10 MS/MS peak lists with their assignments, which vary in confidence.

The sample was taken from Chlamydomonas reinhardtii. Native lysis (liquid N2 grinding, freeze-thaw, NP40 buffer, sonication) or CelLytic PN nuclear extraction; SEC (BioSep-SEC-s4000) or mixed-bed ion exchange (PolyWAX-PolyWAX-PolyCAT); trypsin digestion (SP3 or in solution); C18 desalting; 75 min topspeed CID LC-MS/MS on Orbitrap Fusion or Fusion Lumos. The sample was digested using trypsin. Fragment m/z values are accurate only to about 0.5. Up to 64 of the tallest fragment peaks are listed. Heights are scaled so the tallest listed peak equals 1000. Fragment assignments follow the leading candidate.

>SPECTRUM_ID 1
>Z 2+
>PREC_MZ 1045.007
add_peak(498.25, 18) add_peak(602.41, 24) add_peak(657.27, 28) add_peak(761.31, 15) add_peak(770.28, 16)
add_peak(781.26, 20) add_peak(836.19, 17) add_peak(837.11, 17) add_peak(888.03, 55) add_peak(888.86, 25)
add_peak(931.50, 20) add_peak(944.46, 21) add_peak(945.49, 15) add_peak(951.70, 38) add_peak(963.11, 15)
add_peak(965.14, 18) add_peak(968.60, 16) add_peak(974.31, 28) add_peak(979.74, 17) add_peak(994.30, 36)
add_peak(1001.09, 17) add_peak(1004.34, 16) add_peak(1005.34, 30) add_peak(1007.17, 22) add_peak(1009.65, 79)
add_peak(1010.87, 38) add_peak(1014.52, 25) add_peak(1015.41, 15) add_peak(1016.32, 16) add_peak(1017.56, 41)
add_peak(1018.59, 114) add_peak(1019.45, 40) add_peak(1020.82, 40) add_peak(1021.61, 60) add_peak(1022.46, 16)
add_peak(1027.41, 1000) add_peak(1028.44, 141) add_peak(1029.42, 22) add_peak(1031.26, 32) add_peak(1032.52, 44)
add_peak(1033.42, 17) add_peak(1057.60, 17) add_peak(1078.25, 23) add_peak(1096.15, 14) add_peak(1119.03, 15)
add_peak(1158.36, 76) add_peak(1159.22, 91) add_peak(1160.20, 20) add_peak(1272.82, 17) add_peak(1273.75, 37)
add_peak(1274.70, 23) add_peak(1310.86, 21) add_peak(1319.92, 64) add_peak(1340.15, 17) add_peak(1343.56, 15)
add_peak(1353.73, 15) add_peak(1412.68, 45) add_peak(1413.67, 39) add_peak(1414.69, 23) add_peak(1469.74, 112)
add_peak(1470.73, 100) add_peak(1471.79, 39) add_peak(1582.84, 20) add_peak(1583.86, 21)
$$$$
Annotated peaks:
| m/z | ion |
|---|---|
| 657.27 | y5 |
| 944.46 | y8 |
| 1412.68 | y12 |
| 1469.74 | y13 |
| 1032.52 | b10 |
| 602.41 | b6-H2O |
| 1014.52 | b10-H2O |
| 945.49 | y8 M+1 |
| 1033.42 | b10 M+1 |
| 1413.67 | y12 M+1 |
| 1470.73 | y13 M+1 |
Peptide candidates:
* YGGQTLGPEELSSIFTDFK	highly likely, 90%
Chemical formula: C95H141N21O32; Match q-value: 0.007; Neutral mass: 2087.999 Da

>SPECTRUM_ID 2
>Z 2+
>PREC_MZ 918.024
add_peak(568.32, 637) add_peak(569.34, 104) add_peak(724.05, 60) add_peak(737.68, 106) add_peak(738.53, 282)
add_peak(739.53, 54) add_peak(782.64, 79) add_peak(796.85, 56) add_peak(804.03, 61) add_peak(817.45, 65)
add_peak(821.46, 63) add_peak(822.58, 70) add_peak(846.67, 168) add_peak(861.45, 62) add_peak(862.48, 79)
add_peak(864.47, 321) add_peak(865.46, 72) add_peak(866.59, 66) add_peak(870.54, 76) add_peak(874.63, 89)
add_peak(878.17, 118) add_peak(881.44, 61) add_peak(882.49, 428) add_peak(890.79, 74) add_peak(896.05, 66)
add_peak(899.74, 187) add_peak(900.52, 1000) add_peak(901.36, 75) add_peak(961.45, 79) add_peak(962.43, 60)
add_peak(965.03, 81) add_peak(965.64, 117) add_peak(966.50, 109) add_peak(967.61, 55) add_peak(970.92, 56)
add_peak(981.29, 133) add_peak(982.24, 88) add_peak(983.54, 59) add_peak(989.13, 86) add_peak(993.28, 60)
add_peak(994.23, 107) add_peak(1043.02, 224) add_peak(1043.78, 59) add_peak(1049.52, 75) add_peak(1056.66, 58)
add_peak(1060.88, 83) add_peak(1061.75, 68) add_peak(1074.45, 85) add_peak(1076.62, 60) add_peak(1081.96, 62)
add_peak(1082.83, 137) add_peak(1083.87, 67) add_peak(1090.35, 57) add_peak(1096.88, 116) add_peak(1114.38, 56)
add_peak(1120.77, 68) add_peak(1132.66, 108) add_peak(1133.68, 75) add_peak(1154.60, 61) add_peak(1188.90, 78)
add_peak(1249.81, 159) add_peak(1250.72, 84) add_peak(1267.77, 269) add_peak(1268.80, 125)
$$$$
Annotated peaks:
| m/z | ion |
|---|---|
| 568.32 | y5 |
| 965.64 | y9 |
| 870.54 | b8 |
| 1154.60 | b11 |
| 1267.77 | b12 |
| 1076.62 | y10-NH3 |
| 1249.81 | b12-H2O |
| 569.34 | y5 M+1 |
| 1268.80 | b12 M+1 |
Peptide candidates:
* VLSLTVEQVNALPPAQR	more likely than not, 65%
* anything else	less likely, 35%
Neutral mass: 1834.033 Da

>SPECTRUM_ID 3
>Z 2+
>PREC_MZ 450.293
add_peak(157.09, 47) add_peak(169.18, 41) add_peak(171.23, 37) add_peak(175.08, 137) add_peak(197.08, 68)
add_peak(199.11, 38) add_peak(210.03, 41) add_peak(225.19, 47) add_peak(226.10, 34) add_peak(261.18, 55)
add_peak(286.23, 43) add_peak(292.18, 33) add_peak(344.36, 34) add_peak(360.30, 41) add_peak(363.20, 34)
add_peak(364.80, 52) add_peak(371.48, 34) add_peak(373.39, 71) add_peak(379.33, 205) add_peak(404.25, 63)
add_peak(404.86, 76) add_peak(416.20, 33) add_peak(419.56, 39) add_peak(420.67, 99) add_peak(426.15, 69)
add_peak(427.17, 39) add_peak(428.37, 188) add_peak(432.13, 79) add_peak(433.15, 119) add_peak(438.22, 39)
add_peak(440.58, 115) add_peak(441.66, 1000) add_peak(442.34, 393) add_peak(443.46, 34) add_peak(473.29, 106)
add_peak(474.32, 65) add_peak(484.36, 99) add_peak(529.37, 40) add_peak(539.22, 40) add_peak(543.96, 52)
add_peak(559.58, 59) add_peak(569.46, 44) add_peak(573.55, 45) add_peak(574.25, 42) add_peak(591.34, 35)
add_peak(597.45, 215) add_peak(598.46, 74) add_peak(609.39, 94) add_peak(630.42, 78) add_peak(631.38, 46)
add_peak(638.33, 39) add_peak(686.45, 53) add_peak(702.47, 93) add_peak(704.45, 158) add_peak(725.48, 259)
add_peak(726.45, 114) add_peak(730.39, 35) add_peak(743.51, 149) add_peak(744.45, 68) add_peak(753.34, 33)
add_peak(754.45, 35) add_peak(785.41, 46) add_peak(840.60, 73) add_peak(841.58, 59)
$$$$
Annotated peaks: none
Peptide candidates: unknown
Neutral mass: 898.571 Da

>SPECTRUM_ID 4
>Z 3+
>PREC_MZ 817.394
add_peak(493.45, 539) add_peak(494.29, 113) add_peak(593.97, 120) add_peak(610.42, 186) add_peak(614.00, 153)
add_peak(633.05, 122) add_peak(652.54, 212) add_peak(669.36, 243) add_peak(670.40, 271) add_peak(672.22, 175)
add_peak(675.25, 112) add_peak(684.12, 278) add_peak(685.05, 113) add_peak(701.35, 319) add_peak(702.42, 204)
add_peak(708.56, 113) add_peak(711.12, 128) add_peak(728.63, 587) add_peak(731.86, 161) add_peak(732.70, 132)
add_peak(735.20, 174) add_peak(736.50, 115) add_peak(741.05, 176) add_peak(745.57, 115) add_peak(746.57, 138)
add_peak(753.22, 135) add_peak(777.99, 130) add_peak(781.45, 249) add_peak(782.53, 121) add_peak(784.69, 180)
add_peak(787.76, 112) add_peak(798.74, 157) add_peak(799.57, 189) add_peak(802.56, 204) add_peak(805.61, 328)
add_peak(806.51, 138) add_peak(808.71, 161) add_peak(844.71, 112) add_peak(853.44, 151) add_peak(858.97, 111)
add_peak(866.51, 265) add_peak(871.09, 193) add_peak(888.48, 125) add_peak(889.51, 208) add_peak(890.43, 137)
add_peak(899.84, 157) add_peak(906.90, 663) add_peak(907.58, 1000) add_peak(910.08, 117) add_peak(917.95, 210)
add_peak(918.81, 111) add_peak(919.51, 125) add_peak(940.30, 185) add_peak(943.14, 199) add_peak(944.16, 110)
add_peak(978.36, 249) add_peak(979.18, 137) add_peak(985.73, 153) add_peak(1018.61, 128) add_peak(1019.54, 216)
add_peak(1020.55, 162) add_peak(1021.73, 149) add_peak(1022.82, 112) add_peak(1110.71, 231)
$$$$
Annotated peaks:
| m/z | ion |
|---|---|
| 701.35 | y7 |
| 802.56 | y8 |
| 889.51 | y9 |
| 593.97 | y12(2+) |
| 853.44 | y17(2+) |
| 910.08 | y18(2+) |
| 1110.71 | y22(2+) |
| 633.05 | b12(2+) |
| 781.45 | b15(2+) |
| 890.43 | y9 M+1 |
Peptide candidates:
* TETGGWLHGTHSPEASTPTSGIAR	highly likely, 90%
Chemical formula: C104H160N32O37; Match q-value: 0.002; Neutral mass: 2449.160 Da

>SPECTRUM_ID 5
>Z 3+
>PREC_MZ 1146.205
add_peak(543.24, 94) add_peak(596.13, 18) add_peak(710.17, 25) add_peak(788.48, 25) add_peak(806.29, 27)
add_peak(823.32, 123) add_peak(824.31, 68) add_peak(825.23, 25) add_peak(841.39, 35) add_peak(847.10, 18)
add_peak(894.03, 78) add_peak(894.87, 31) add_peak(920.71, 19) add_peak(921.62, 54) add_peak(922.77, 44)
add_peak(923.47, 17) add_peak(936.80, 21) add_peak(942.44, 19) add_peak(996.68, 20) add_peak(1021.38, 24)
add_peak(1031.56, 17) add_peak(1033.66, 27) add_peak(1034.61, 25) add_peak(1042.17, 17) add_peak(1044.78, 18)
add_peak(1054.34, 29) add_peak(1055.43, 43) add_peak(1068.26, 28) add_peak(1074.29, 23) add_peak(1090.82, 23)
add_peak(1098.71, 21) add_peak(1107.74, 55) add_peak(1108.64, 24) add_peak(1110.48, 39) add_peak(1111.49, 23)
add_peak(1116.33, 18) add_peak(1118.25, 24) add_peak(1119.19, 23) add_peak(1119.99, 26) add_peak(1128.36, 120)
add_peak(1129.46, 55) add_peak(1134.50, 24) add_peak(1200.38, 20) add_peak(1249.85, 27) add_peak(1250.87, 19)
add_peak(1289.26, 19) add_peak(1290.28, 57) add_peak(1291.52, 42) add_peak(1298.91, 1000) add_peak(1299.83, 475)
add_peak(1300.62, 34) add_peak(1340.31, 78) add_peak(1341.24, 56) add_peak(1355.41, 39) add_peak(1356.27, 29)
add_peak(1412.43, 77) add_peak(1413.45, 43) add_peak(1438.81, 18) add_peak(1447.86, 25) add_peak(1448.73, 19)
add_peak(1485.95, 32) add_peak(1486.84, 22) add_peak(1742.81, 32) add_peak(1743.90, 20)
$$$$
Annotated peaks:
| m/z | ion |
|---|---|
| 543.24 | y5 |
| 788.48 | y15(2+) |
| 1107.74 | y20(2+) |
| 1298.91 | y24(2+) |
| 1412.43 | y26(2+) |
| 1485.95 | y27(2+) |
| 841.39 | b7 |
| 1447.86 | b26(2+) |
| 1021.38 | b9-H2O |
| 823.32 | b7-H2O or b14(2+) |
Peptide candidates:
* ESSYM[+15.9949]NIPTIAFC[+57.0215]DTDSPLTHVDVAIPANNK	highly likely, 90%
Chemical formula: C148H230N38O52S2; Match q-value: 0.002; Neutral mass: 3435.593 Da

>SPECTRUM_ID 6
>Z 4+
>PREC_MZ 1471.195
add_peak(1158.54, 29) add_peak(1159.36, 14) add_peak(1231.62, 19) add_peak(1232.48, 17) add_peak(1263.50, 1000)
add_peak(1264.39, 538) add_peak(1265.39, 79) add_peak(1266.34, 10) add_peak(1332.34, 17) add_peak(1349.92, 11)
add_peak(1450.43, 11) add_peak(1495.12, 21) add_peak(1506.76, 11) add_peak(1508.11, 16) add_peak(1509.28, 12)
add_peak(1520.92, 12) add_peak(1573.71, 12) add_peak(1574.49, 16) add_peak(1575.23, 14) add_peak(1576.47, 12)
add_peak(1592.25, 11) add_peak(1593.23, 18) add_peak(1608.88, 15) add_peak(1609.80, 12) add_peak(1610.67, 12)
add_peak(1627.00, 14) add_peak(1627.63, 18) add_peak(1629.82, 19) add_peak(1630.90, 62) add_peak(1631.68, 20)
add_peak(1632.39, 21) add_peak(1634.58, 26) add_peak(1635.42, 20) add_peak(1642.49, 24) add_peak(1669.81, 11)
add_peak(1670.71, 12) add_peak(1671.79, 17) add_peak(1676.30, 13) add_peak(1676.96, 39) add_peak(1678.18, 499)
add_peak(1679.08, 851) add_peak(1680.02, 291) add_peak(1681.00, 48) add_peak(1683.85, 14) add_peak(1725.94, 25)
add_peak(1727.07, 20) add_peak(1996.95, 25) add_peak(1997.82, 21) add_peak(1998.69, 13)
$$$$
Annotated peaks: none
Peptide candidates: no reliable match
Neutral mass: 5880.751 Da

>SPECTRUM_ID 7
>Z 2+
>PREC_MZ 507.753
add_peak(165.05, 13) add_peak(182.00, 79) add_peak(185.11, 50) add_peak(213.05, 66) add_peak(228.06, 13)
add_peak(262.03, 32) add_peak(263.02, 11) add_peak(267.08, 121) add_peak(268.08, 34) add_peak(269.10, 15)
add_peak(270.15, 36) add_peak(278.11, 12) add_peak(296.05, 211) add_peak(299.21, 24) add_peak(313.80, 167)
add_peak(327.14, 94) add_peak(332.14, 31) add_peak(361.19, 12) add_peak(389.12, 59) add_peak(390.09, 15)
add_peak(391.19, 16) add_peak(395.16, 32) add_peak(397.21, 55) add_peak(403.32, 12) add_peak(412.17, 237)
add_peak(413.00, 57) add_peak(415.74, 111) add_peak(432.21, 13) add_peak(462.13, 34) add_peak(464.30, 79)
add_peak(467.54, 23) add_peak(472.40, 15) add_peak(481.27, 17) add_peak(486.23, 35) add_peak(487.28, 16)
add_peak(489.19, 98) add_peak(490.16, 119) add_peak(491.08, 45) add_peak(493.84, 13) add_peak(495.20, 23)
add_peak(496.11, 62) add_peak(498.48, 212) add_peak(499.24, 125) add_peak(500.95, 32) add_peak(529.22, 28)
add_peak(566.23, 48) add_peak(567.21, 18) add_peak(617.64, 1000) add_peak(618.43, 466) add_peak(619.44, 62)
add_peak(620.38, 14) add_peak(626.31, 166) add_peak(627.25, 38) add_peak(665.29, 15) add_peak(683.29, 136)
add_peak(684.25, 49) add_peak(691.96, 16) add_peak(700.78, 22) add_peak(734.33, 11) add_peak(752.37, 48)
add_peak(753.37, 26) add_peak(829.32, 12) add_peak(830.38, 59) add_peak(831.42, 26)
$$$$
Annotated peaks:
| m/z | ion |
|---|---|
| 432.21 | y4 |
| 529.22 | y5 |
| 626.31 | y6 |
| 313.80 | y6(2+) |
| 683.29 | y7 |
| 830.38 | y8 |
| 415.74 | y8(2+) |
| 464.30 | y9(2+) |
| 185.11 | b2 |
| 332.14 | b3 |
| 389.12 | b4 |
| 486.23 | b5 |
| 498.48 | parent-H2O(2+) |
| 390.09 | b4 M+1 |
| 487.28 | b5 M+1 |
| 627.25 | y6 M+1 |
| 684.25 | y7 M+1 |
| 831.42 | y8 M+1 |
Peptide candidates:
* SPFGPPGAER	highly likely, 90%
Chemical formula: C45H67N13O14; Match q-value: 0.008; Neutral mass: 1013.491 Da

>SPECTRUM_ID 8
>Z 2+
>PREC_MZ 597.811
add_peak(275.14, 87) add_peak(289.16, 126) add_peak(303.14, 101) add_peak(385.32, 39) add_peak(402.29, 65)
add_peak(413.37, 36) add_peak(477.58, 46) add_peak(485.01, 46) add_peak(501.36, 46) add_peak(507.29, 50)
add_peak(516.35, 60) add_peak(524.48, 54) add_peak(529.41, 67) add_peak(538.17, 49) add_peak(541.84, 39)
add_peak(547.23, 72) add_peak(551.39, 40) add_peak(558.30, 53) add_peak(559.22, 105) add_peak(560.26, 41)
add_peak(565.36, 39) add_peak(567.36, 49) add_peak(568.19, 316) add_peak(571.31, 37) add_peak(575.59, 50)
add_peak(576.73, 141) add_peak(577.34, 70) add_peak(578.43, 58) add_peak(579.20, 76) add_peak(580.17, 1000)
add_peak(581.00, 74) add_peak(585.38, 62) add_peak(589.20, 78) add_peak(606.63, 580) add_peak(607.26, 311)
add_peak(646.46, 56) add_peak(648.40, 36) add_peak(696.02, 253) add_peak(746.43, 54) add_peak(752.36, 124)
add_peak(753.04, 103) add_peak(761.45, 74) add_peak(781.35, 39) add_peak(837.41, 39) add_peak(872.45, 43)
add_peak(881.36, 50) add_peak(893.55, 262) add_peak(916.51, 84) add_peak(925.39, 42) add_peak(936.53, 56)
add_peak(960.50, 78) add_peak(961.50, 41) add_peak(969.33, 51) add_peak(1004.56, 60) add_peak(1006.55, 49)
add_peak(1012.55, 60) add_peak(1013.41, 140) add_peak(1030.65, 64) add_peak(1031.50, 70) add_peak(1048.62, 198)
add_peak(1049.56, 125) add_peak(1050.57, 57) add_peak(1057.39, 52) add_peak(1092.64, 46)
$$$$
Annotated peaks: none
Peptide candidates: unknown
Neutral mass: 1193.607 Da

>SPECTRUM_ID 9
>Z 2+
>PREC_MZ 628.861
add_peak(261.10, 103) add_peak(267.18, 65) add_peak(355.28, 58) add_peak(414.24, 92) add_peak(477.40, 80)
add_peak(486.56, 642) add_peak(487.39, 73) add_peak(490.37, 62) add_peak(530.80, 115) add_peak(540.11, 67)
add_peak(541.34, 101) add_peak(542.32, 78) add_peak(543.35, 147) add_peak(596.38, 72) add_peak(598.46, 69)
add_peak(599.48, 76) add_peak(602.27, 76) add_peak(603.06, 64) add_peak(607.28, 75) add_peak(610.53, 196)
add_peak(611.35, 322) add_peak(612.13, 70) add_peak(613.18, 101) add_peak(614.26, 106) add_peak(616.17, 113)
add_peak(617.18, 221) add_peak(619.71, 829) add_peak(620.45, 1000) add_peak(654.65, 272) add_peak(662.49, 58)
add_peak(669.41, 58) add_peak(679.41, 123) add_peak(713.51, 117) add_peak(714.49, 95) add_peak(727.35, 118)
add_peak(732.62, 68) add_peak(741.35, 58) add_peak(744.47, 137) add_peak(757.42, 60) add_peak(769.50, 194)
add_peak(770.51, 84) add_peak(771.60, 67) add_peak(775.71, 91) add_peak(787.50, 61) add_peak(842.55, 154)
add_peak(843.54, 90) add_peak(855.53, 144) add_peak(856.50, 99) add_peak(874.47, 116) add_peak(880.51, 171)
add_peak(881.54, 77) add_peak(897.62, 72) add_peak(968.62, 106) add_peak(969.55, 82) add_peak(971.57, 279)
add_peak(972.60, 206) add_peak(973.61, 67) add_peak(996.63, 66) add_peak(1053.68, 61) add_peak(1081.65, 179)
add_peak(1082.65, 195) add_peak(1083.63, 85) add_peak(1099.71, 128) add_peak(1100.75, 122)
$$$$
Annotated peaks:
| m/z | ion |
|---|---|
| 713.51 | y6 |
| 842.55 | y7 |
| 971.57 | y8 |
| 486.56 | y8(2+) |
| 1099.71 | y9 |
| 414.24 | b3 |
| 543.35 | b4 |
| 614.26 | b5 |
| 727.35 | b6 |
| 855.53 | b7 |
| 968.62 | b8 |
| 1081.65 | b9 |
| 1082.65 | y9-NH3 |
| 267.18 | b2-H2O |
| 596.38 | b5-H2O |
| 1053.68 | a9 |
| 541.34 | b9(2+) or y9-H2O(2+) |
| 619.71 | parent-H2O(2+) |
| 843.54 | y7 M+1 |
| 856.50 | b7 M+1 |
| 969.55 | b8 M+1 |
| 972.60 | y8 M+1 |
| 1083.63 | y9-NH3 M+1 |
Peptide candidates:
* RQEEALQLLR as its M+1 isotope	highly likely, 90%
Chemical formula: C53H94N18O17; Neutral mass: 1255.707 Da (M+1 peak)

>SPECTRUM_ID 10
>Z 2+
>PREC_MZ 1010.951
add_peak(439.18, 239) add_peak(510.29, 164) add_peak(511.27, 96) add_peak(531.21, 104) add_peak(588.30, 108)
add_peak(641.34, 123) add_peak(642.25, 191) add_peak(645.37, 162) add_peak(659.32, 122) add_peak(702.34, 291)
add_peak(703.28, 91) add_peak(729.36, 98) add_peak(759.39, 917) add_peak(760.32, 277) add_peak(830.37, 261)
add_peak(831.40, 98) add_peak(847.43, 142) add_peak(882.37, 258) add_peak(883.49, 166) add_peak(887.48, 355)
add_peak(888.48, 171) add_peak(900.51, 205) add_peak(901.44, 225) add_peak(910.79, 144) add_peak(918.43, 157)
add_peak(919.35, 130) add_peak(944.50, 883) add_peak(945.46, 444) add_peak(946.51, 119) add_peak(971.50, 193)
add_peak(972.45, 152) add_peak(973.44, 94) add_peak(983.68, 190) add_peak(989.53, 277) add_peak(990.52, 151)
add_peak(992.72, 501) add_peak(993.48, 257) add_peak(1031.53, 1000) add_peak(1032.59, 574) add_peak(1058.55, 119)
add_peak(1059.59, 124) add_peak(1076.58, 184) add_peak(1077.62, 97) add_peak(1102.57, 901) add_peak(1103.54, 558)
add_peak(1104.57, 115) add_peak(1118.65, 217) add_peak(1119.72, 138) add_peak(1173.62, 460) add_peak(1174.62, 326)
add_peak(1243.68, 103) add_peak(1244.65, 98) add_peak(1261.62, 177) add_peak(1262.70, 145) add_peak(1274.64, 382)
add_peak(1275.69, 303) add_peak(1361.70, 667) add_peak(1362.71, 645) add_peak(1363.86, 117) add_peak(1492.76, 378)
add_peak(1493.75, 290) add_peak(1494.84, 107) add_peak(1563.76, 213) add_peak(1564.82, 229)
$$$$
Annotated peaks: none
Peptide candidates: unassigned
Neutral mass: 2019.887 Da